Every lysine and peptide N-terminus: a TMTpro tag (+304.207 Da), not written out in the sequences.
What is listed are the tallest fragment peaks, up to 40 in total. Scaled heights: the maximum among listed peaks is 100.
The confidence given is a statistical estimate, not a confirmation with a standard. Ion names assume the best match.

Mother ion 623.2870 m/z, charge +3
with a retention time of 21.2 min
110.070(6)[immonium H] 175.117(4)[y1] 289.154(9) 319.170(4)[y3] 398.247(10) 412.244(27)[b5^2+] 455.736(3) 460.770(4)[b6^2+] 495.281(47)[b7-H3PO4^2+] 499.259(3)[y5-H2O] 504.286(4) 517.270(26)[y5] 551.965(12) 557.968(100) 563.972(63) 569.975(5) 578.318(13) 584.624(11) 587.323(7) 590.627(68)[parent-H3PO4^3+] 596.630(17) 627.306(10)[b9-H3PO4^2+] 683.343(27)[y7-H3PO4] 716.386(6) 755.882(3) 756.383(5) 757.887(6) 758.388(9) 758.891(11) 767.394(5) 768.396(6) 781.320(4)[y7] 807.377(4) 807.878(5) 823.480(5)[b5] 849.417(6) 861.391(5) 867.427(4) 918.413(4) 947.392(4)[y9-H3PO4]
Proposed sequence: GRPAHPS[+79.9663]PS[+79.9663]PTGSR
Est. probability: 0.85
Modifications: phosphorylation on S7 and phosphorylation on S9
Molecular formula: C66[13C]7H121N23[15N]2O28P2
Calculated monoisotopic mass: 1866.8464 Da
Mass error: -3.8 ppm
Intensity explained: 42%
Bond coverage: 6 of 13
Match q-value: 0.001
Precursor neutral mass: 1866.839 Da
Stretches of unproven order: G1-H5, P8-S9, P10-T11, G12-S13

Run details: Sample details: fraction: 5. Proteins were proteolysed with trypsin. Fragmentation by HCD.